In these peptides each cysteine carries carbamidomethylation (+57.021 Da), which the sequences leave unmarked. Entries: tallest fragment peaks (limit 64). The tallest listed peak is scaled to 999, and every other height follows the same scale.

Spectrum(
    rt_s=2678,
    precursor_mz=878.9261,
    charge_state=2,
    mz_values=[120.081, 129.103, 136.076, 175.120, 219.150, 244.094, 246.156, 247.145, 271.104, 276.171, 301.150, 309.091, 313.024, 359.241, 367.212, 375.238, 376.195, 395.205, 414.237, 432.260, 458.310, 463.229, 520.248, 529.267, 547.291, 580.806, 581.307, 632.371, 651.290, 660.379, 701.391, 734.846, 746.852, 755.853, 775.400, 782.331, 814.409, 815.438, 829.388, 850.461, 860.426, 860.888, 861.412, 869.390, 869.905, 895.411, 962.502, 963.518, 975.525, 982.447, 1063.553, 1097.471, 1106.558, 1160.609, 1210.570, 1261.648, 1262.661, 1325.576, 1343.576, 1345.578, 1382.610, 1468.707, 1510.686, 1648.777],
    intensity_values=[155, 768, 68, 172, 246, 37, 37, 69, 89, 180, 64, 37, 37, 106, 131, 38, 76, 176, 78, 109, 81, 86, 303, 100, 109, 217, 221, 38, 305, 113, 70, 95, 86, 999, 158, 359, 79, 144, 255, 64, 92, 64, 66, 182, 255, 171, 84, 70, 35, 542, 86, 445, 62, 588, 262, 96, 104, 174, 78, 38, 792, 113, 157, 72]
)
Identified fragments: {"imm. F": 120.081, "y1": 175.120, "a2": 219.150, "b2": 247.145, "internal KGD": 301.150, "b3": 375.238, "y4": 376.195, "internal KGDL": 414.237, "b4": 432.260, "y5": 463.229, "y6": 520.248, "b5": 547.291, "y7": 651.290, "b6": 660.379, "y15-H2O(2+)": 746.852, "y15(2+)": 755.853, "b7": 775.400, "y8": 782.331, "parent-H2O(2+)": 869.905, "y9": 895.411, "b9": 975.525, "y10": 982.447, "y11": 1097.471, "b10": 1106.558, "y12": 1210.570, "y13": 1325.576, "y14": 1382.610, "y15": 1510.686}
Best candidate: FVKGDLDSLMMGSGSGR
Match confidence: 0.99
PTMs: none; Precursor mass error: +5.3 ppm; Intensity explained: 57%; Cleavages seen: 13 of 16; Protein: TLD domain-containing protein 2 (TLDC2, A0PJX2); Location: 157-173; Neutral mass: 1755.838 Da

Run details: The material is from Homo sapiens. The technique used to fragment the peptides was HCD.